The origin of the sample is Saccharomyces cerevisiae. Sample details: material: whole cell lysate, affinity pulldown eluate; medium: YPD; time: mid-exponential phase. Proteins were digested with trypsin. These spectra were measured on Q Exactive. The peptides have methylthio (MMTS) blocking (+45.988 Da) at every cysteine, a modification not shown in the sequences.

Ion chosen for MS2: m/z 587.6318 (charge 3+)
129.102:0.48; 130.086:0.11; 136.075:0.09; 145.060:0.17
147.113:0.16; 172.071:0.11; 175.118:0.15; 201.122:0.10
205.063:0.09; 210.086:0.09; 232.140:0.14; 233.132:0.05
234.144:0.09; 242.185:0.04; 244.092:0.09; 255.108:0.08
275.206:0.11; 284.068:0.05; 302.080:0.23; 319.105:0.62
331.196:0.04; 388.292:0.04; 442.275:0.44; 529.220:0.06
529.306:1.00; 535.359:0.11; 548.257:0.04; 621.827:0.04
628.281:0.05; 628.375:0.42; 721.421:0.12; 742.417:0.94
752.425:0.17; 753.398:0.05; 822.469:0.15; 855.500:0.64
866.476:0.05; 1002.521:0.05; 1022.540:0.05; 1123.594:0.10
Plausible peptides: {"SGDQLHTAETGEFLKK": 0.99}
PTMs: none
Monoisotopic mass: 1759.8741 Da
Explained intensity: 22%
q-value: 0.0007
Order not fixed by the main ion series: S1-G2, D3-H6, A8-E9, G11-E12
Peak annotations:
129.102:0.48 "y1-H2O"; 130.086:0.11 "y1-NH3"; 136.075:0.09 "?"; 145.060:0.17 "b2"
147.113:0.16 "y1"; 172.071:0.11 "?"; 175.118:0.15 "?"; 201.122:0.10 "?"
205.063:0.09 "?"; 210.086:0.09 "?"; 232.140:0.14 "?"; 233.132:0.05 "?"
234.144:0.09 "?"; 242.185:0.04 "?"; 244.092:0.09 "?"; 255.108:0.08 "?"
275.206:0.11 "y2"; 284.068:0.05 "?"; 302.080:0.23 "?"; 319.105:0.62 "?"
331.196:0.04 "?"; 388.292:0.04 "y3"; 442.275:0.44 "?"; 529.220:0.06 "?"
529.306:1.00 "?"; 535.359:0.11 "y4"; 548.257:0.04 "?"; 621.827:0.04 "y11-H2O^2+"
628.281:0.05 "?"; 628.375:0.42 "?"; 721.421:0.12 "y6"; 742.417:0.94 "?"
752.425:0.17 "?"; 753.398:0.05 "?"; 822.469:0.15 "y7"; 855.500:0.64 "?"
866.476:0.05 "?"; 1002.521:0.05 "?"; 1022.540:0.05 "y9"; 1123.594:0.10 "y10"